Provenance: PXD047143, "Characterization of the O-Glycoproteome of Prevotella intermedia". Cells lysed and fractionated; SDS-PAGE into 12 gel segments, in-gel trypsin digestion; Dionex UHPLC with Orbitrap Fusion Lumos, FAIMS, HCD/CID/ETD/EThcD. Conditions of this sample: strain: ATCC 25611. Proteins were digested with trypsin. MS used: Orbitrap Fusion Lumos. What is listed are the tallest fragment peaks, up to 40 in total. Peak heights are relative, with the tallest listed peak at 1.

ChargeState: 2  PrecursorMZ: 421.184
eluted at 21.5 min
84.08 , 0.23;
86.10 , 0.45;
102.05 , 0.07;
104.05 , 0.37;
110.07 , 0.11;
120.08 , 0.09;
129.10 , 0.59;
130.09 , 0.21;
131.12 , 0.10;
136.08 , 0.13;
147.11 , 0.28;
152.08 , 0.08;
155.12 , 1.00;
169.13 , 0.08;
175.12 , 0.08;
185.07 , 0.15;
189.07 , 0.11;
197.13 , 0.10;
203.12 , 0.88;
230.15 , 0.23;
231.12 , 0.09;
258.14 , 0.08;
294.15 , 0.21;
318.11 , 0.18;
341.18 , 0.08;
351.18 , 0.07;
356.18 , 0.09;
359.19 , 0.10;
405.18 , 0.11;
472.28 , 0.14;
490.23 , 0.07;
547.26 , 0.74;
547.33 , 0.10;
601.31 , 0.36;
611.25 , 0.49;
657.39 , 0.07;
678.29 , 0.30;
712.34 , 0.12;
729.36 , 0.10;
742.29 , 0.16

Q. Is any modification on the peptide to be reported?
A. Yes, it carries oxidation on M6.

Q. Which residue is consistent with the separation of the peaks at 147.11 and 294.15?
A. Spacing 147.04 -> methionine (M) with oxidation, residue mass 147.04.

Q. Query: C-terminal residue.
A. K = lysine.

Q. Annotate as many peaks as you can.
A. a2 = 203.12 | y5-CH4SO = 547.26 | y1-H2O = 129.10 | y5 = 611.25 | imm(M) = 104.05 | y6-CH4SO = 678.29 | y1 = 147.11 | imm(K-NH3) = 84.08 | y2-CH4SO = 230.15 | y2 = 294.15 | y1-NH3 = 130.09 | internal-GME = 318.11 | y6 = 742.29 | y3-H2O = 405.18 | y3-CH4SO = 359.19 | b2 = 231.12 | imm(E) = 102.05 | y4-CH4SO = 490.23

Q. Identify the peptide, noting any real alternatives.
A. VMGMEM[Oxidation]K (0.98)